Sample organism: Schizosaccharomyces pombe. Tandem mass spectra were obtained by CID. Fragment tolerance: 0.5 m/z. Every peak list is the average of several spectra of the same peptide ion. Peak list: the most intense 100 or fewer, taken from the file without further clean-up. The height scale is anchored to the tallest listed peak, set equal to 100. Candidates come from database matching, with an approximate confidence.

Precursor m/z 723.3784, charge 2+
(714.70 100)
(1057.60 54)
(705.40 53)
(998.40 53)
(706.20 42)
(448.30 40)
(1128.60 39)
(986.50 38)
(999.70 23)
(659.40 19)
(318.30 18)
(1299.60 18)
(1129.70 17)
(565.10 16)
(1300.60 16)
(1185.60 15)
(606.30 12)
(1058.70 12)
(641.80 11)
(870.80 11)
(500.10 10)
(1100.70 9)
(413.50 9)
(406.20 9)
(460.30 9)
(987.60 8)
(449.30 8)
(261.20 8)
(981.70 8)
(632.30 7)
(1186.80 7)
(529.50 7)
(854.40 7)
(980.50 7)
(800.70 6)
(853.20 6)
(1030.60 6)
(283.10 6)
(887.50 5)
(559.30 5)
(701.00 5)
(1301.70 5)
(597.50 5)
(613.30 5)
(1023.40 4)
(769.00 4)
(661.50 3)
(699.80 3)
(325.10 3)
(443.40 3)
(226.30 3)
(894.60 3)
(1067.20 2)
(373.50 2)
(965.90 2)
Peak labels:
* 261.20 = y2
* 318.30 = y3
* 448.30 = b4
* 449.30 = b4 isotope
* 460.30 = y5
* 500.10 = y11^2
* 559.30 = y6
* 565.10 = b12^2
* 597.50 = y13-H2O^2
* 606.30 = y13^2
* 714.70 = parent-H2O^2
* 887.50 = b9
* 980.50 = y11-H2O
* 986.50 = b10
* 987.60 = b10 isotope
* 998.40 = y11
* 1057.60 = b11
* 1058.70 = b11 isotope
* 1128.60 = b12
* 1129.70 = b12 isotope
* 1185.60 = b13
* 1299.60 = b14
* 1300.60 = b14 isotope
Candidate: YAGRPPSASVAAGNK
Posterior probability: 0.99
PTMs: none
Molecular formula: C62H100N20O20
Calculated monoisotopic mass: 1444.7423 Da
Backbone bonds with an ion: 8 of 14
Taxon: Schizosaccharomyces pombe